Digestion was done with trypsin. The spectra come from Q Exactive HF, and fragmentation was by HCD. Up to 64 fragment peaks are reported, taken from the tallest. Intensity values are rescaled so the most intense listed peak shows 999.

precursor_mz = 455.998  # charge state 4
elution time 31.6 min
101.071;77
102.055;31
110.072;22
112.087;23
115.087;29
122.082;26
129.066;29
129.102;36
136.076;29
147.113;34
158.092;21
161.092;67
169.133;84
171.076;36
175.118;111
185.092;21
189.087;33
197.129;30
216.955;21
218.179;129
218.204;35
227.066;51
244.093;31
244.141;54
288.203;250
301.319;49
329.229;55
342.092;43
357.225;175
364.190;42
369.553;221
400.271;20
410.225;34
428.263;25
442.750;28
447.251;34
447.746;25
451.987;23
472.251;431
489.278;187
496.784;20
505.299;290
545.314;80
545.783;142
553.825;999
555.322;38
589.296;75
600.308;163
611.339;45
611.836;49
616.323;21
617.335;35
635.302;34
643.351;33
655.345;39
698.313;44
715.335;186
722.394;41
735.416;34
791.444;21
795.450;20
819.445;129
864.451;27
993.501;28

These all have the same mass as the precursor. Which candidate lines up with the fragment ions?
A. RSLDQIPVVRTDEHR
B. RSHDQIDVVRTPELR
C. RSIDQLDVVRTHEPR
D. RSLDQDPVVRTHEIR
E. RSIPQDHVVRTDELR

Option D, RSLDQDPVVRTHEIR.

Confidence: 0.99
Annotation: 101.071 immonium Q, 102.055 immonium E, 110.072 immonium H, 112.087 immonium R-NH3, 158.092 y1-NH3, 169.133 internal-PV-CO, 175.118 y1, 197.129 internal-PV, 244.093 internal-DQ, 244.141 b2, 288.203 y2, 329.229 a3, 357.225 b3, 369.553 y9+++, 447.251 y7-NH3++, 472.251 b4, 496.784 y8-NH3++, 505.299 y8++, 545.314 y9-NH3++, 553.825 y9++, 600.308 b5, 611.339 y10++, 611.836 y10++ isotope, 698.313 b6-NH3, 715.335 b6, 993.501 b9-NH3